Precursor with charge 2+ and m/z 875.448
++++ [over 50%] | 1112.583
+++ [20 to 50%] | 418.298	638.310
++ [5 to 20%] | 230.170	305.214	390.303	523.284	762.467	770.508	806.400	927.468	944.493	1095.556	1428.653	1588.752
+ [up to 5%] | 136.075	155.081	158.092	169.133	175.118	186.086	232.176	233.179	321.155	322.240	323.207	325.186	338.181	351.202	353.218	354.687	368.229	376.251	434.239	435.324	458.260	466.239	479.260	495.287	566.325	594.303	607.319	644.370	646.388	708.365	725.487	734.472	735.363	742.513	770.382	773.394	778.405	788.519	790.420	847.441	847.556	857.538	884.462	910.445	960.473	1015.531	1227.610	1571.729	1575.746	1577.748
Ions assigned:
y1 175.118
y2 338.181
y3 466.239
y4 594.303
y6 790.420
y7 847.441
y8 944.493
y9 1015.531
y10 1112.583
y11 1227.610
b1 523.284
b2 638.310
b3 735.363
b4 806.400
b6 960.473
y1-NH3 158.092
y2-NH3 321.155
y6-NH3 773.394
y8-NH3 927.468
y10-NH3 1095.556
a1 495.287
a4 778.405
internal PG 155.081
internal PVQ 325.186
internal PGPV 351.202
internal PGPVQ 479.260
internal PGPVQQ 607.319
Imm-Y 136.075
tag ion 305.214
Likeliest peptide: (+304.21)-W(+31.99)DPAPGPVQQYR, high, 90%
PTMs: a TMTpro tag on the N-terminus and dioxidation on W1; Molecular formula: C73[13C]7H117N19[15N]2O23; Explained intensity: 64%; Bonds covered: 10 of 11; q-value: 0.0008; Organism: Mus musculus; Observed mass: 1748.881 Da

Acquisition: Sampled organism(s): Mus musculus. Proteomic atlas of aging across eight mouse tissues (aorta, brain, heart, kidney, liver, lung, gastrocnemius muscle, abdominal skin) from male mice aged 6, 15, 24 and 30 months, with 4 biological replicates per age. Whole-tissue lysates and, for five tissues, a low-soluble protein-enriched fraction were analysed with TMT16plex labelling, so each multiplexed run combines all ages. Conditions of this sample: strain: C57BL/6J; genotype: wild type; mixed in run: ages 6, 15, 24 and 30 months. Protease: trypsin. Which instrument? Orbitrap Fusion Lumos.